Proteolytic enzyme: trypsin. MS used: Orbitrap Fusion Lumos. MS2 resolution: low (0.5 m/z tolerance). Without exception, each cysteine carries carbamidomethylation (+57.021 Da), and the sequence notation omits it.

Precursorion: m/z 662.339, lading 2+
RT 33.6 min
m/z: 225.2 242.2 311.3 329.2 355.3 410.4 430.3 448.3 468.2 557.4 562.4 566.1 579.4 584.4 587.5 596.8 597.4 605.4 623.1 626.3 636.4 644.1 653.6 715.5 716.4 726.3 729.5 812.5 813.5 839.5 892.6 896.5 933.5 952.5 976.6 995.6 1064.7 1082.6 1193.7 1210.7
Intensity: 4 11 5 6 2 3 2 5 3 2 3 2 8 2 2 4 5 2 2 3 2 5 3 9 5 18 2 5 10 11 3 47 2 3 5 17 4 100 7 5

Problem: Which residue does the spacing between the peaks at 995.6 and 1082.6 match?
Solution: Gap 87.0: serine (S), residue mass 87.0.

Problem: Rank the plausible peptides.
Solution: IQSVGLFMGSER
Conf.: 99%
Next best: nothing close

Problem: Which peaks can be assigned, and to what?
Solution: 225.2 b2-NH3, 242.2 b2, 311.3 b3-H2O, 329.2 b3, 410.4 b4-H2O, 430.3 y4-H2O, 448.3 y4, 468.2 b5-NH3, 562.4 y5-NH3, 579.4 y5, 726.3 y6, 839.5 y7, 896.5 y8, 933.5 b9, 995.6 y9, 1064.7 y10-H2O, 1082.6 y10, 1193.7 y11-NH3, 1210.7 y11

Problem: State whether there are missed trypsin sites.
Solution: None present.

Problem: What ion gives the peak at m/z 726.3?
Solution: Identity of m/z 726.3: y6 - the last 6 residues (FMGSER), charge 1+.

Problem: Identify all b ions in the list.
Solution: b2, b3 and b9.

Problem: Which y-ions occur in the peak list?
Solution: y4, y5, y6, y7, y8, y9, y10 and y11.